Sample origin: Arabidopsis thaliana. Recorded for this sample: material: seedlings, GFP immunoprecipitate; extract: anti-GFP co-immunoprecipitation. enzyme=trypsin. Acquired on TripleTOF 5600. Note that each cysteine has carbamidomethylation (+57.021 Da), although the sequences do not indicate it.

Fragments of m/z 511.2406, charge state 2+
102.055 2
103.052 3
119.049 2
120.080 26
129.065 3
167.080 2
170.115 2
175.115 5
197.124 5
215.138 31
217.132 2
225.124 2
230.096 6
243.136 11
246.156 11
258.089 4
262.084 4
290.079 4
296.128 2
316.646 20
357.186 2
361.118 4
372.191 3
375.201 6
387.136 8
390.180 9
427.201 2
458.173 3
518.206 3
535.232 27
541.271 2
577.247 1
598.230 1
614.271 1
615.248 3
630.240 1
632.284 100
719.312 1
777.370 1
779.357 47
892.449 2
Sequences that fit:
  EIFPCEAR (confidence 0.99)
Elemental formula: C44H68N12O14S
Theoretical neutral mass: 1020.4699 Da
Mass error: -3.1 ppm
Bond coverage: 6 of 7
Measured neutral mass: 1020.467 Da
Peak assignments: 102.055 a1, 120.080 imm. F, 215.138 a2, 225.124 b2-H2O, 243.136 b2, 246.156 y2, 316.646 y5^2, 357.186 y3-H2O, 361.118 int. CEA, 372.191 b3-H2O, 375.201 y3, 387.136 int. PCE, 390.180 y6^2, 458.173 int. PCEA, 518.206 y4-NH3, 535.232 y4, 614.271 y5-H2O, 615.248 y5-NH3, 632.284 y5, 779.357 y6, 892.449 y7